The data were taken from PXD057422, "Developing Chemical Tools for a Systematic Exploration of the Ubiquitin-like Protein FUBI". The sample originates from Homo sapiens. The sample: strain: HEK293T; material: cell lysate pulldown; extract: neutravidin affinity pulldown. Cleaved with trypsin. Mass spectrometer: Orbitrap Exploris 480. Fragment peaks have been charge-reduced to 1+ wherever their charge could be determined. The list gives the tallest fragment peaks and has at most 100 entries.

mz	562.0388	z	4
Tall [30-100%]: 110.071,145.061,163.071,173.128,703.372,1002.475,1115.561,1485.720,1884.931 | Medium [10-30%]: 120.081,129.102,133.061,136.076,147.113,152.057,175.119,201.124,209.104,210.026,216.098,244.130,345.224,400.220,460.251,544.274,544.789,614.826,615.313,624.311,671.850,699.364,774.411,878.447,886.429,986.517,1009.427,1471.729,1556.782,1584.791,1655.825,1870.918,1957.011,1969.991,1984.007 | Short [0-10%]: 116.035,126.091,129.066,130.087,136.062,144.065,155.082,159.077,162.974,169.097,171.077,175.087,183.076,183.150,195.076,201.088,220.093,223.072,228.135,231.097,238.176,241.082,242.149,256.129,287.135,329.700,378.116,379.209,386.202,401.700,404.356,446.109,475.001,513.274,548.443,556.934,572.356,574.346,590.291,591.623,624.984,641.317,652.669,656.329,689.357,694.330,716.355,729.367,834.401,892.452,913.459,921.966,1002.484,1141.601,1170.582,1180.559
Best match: ISQAVHAAHAEINEAGREVVGS
ID confidence: 99%
Modified residues: none; Formula: C94H153N31O33; Calculated monoisotopic mass: 2244.1247 Da; Precursor error: +0.6 ppm; Explained intensity: 49%; Protein match: Ovalbumin (SERPINB14, P01012); Residues: 324-345; Neutral mass: 2244.126 Da
Fragment assignments: 110.071 = imm H, 129.066 = int. AG, 145.061 = y2-H2O, 163.071 = y2, 173.128 = a2, 183.076 = int. AE-H2O, 201.088 = int. AE, 201.124 = b2, 209.104 = int. HA, 216.098 = int. SQ, 228.135 = int. IN, 244.130 = y3-H2O, 287.135 = int. SQA, 379.209 = int. AVHA, 386.202 = int. SQAV, 400.220 = b4, 614.826 = b12 2+, 671.850 = b13 2+, 703.372 = y7, 774.411 = y8, 878.447 = b17 2+, 886.429 = y9-NH3, 986.517 = b10, 1115.561 = b11, 1471.729 = b14, 1884.931 = b18, 1984.007 = b19